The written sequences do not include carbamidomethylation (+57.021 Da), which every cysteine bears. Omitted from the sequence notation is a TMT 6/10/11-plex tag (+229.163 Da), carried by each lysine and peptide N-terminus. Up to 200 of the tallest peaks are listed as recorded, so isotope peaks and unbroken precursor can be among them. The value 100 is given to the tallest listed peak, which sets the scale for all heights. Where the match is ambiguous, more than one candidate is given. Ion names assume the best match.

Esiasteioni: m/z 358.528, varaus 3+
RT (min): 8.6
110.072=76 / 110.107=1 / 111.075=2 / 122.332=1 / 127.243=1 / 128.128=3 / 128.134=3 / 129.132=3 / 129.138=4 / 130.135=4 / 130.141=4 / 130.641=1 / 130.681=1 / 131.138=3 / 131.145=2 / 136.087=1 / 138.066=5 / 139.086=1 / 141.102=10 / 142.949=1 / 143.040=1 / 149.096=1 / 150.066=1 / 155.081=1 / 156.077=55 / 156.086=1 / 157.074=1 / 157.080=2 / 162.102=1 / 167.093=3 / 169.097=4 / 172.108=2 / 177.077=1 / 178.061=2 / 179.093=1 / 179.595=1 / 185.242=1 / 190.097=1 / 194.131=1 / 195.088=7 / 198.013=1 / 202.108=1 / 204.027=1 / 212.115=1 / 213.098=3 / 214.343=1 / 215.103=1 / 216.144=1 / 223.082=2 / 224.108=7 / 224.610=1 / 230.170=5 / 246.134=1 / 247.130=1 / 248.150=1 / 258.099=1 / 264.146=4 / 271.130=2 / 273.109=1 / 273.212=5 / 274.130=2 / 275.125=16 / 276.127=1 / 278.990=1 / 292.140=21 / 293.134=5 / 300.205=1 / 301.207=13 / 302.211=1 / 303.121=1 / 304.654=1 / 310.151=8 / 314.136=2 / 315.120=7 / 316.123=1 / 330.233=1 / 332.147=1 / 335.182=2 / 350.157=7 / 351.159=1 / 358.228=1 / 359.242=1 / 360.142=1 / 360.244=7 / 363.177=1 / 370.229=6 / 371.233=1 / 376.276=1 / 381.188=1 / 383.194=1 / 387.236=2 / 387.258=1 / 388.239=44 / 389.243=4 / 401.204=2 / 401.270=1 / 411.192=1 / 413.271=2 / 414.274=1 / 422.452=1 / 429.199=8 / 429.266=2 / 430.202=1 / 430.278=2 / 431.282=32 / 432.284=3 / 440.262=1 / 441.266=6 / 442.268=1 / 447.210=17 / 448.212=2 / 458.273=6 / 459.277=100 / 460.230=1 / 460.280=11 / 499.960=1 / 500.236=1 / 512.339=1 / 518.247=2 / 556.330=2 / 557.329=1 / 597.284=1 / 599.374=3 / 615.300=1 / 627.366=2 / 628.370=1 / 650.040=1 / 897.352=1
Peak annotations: 156.08: y1 | 293.13: y2 | 350.16: y3 | 447.21: y4 | 224.11: y4++ | 518.25: y5 | 615.30: y6 | 301.21: b1 | 388.24: b2 | 459.28: b3 | 556.33: b4 | 627.37: b5 | 138.07: y1-H2O | 275.13: y2-H2O | 332.15: y3-H2O | 429.20: y4-H2O | 370.23: b2-H2O | 441.27: b3-H2O | 273.21: a1 | 360.24: a2 | 431.28: a3 | 599.37: a5 | 141.10: internal AP-CO | 155.08: internal PG | 167.09: internal GH-CO | 169.10: internal AP | 195.09: internal GH | 292.14: internal PGH | 363.18: internal APGH | 460.23: internal PAPGH | 110.07: immonium H | 230.17: cleaved tag | 128.13: reporter | 128.13: reporter | 129.13: reporter | 129.14: reporter | 130.14: reporter | 130.14: reporter | 131.14: reporter | 131.15: reporter | 111.08: immonium H 13C | 157.08: y1 13C | 224.61: y4++ 13C | 276.13: y2-H2O 13C | 302.21: b1 13C | 351.16: y3 13C | 371.23: b2-H2O 13C | 389.24: b2 13C | 430.20: y4-H2O 13C | 432.28: a3 13C | 442.27: b3-H2O 13C | 448.21: y4 13C | 460.28: b3 13C | 557.33: b4 13C | 628.37: b5 13C
Leading candidate: ASAPAPGHH
Estimated confidence: 99%
Modifications: only the fixed ones
Theoretical neutral mass: 1072.5617 Da
Protein: ATP synthase F(0) complex subunit j, mitochondrial (ATP5MJ, P56378)
Residues: 50-58
Species: Homo sapiens
Precursor neutral mass: 1072.562 Da

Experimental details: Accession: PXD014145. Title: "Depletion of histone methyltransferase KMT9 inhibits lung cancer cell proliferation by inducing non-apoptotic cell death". Origin (species): Homo sapiens. Recorded for this sample: strain: A549; material: cells; time: 3 days after transfection; medium: DMEM with 10% fetal calf serum; mixed conditions: siControl and siKMT9alpha knock-down, 4 replicates each. The proteins underwent trypsin digestion. MS/MS on Q Exactive, fragmentation by HCD.